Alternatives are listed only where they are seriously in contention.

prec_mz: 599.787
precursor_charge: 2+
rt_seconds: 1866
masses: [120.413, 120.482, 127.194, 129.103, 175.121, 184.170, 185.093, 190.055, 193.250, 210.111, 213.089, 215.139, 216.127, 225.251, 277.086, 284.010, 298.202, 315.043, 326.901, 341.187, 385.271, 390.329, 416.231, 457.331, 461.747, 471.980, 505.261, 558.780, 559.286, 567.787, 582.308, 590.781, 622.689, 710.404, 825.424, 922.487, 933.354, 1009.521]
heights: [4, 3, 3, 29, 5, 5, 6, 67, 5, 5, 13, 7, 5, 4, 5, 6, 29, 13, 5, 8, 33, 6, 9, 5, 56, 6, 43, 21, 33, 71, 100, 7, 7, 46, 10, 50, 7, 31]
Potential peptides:
1. [Acetyl]-M[Oxidation]SPDKPYFR - 0.99
Monoisotopic mass: 1197.5488 Da; Matched intensity: 67%; Protein match: Cell cycle checkpoint protein RAD1 (RAD1, O60671); Residues: 181-189; Measured neutral mass: 1197.559 Da; Order taken from the database: P6-F8
Annotation: y4 = 582.308 | precursor-CH4SO++ = 567.787 | b1 = 190.055 | y7++ = 461.747 | y7 = 922.487 | y5 = 710.404 | y8++ = 505.261 | y8 = 1009.521 | b2-CH4SO = 213.089 | y6 = 825.424 | int. PDK = 341.187 | precursor-H2O++ = 590.781 | int. SP = 185.093 | b2 = 277.086 | y1 = 175.121

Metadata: Species: Homo sapiens. These are HCD spectra.